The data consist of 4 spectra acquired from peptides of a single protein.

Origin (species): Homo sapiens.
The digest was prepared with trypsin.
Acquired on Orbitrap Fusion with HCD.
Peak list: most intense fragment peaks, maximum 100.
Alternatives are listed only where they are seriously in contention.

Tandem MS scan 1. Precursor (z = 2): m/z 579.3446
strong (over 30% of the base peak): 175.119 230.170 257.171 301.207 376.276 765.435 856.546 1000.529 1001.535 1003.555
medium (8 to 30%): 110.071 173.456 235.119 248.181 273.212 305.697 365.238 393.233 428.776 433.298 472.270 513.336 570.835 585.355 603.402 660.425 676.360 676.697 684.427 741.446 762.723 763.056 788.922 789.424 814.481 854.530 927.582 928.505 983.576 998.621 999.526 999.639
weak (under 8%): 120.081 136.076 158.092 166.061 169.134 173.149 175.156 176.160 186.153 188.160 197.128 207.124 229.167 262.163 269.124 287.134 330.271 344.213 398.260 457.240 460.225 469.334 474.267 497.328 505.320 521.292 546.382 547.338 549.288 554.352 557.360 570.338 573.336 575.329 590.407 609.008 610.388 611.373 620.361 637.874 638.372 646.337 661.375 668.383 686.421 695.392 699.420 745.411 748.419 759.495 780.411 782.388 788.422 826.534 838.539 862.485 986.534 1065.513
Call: (tmt)-NQIVGLER - 99%
Peak annotations:
175.119: y1 +R
474.267: y4 +GLE
573.336: y5 +V
686.421: y6 +I
814.481: y7 +Q
344.213: b1 +(tmt)-N
472.270: b2 +Q
585.355: b3 +I
684.427: b4 +V
741.446: b5 +G
854.530: b6 +L
983.576: b7 +E
158.092: y1-17
287.134: y2-17
457.240: y4-17
557.360: a3
826.534: a6
570.338: p-18^2
570.835: p-17^2
230.170: whole tag
Likely co-fragmented peptide: (tmt)-APVGGLGK(tmt) (2+, m/z 578.88): y1 376.276, b2 398.260, y2 433.298, b3 497.328, y3 546.382, b4 554.352, y4 603.402, b5 611.373, y5 660.425, y6 759.495, y7 856.546

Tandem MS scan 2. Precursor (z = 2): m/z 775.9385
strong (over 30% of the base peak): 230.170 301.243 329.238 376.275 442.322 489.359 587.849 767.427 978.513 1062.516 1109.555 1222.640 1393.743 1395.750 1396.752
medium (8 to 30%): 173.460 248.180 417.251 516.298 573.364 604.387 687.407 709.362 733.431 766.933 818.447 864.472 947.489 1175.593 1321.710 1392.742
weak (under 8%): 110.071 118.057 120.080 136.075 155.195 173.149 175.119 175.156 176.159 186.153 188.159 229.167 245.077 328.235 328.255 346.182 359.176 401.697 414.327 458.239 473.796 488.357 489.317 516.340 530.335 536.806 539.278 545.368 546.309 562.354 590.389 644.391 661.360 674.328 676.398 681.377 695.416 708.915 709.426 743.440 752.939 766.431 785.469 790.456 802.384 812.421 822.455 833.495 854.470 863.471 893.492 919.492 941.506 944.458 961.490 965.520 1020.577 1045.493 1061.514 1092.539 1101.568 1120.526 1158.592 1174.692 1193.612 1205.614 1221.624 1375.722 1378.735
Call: (tmt)-VLMNMEDIK(tmt) - 99%
Peak annotations:
376.275: y1 +K(tmt)
489.359: y2 +I
604.387: y3 +D
733.431: y4 +E
864.472: y5 +M
978.513: y6 +N
1109.555: y7 +M
1222.640: y8 +L
329.238: b1 +(tmt)-V
442.322: b2 +L
573.364: b3 +M
687.407: b4 +N
818.447: b5 +M
947.489: b6 +E
1062.516: b7 +D
1175.593: b8 +I
961.490: y6-17
1205.614: y8-17
1045.493: b7-17
301.243: a1
414.327: a2
545.368: a3
790.456: a5
919.492: a6
766.933: p-18^2
767.427: p-17^2
245.077: int(ED)
359.176: int(LMN)
230.170: whole tag

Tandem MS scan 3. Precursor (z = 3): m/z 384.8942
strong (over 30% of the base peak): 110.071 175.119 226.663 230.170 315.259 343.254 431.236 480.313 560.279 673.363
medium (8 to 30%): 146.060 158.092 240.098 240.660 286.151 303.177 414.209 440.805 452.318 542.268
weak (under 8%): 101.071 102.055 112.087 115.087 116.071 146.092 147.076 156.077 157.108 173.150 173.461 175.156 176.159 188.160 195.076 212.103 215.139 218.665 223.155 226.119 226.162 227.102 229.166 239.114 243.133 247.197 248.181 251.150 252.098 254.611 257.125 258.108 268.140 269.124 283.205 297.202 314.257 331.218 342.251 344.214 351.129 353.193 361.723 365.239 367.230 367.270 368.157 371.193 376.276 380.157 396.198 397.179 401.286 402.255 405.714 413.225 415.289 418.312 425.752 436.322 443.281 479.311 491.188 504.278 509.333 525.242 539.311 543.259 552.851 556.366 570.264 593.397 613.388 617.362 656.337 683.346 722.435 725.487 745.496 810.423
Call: (tmt)-LHLEQQR - 99%
Peak annotations:
175.119: y1 +R
303.177: y2 +Q
431.236: y3 +Q
560.279: y4 +E
673.363: y5 +L
810.423: y6 +H
405.714: y6^2
343.254: b1 +(tmt)-L
480.313: b2 +H
240.660: b2^2
593.397: b3 +L
297.202: b3^2
722.435: b4 +E
361.723: b4^2
425.752: b5^2 +Q
157.108: y1-18
158.092: y1-17
286.151: y2-17
413.225: y3-18
414.209: y3-17
542.268: y4-18
656.337: y5-17
315.259: a1
452.318: a2
215.139: int(LE-28)
223.155: int(HL-28)
240.098: int(EQ-18)
243.133: int(LE)
251.150: int(HL)
257.125: int(QQ)
258.108: int(EQ)
371.193: int(LEQ)
101.071: Q immonium
102.055: E immonium
110.071: H immonium
112.087: R-17 immonium
230.170: whole tag

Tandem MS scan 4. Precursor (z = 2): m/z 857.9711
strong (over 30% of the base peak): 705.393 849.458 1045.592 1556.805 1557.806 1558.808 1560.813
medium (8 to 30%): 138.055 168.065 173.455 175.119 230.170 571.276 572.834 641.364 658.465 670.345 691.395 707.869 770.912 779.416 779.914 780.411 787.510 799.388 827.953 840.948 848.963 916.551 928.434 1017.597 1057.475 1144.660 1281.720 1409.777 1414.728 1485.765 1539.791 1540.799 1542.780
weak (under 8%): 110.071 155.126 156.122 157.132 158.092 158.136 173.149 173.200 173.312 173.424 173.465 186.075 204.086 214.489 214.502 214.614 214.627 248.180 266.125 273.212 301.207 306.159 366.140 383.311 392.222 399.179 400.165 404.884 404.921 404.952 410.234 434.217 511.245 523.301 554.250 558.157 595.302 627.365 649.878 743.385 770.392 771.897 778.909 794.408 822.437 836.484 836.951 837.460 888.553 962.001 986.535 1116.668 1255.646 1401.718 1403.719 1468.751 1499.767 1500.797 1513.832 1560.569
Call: (tmt)-AK(tmt)EEEVHQMR - 99%
Peak annotations:
175.119: y1 +R
306.159: y2 +M
434.217: y3 +Q
571.276: y4 +H
670.345: y5 +V
799.388: y6 +E
928.434: y7 +E
1057.475: y8 +E
1414.728: y9 +K(tmt)
707.869: y9^2
301.207: b1 +(tmt)-A
658.465: b2 +K(tmt)
787.510: b3 +E
916.551: b4 +E
1045.592: b5 +E
523.301: b5^2
1144.660: b6 +V
572.834: b6^2
1281.720: b7 +H
641.364: b7^2
1409.777: b8 +Q
705.393: b8^2
770.912: b9^2 +M
158.092: y1-17
554.250: y4-17
273.212: a1
888.553: a4
1017.597: a5
1116.668: a6
848.963: p-18^2
849.458: p-17^2
266.125: int(HQ)
110.071: H immonium
230.170: whole tag

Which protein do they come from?
Cilia- and flagella-associated protein 58 (CFAP58, Q5T655).

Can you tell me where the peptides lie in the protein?
AKEEEVHQMR (311-320), NQIVGLER (356-363), VLMNMEDIK (456-464), LHLEQQR (543-549).

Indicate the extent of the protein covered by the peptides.
34/872 residues (4%).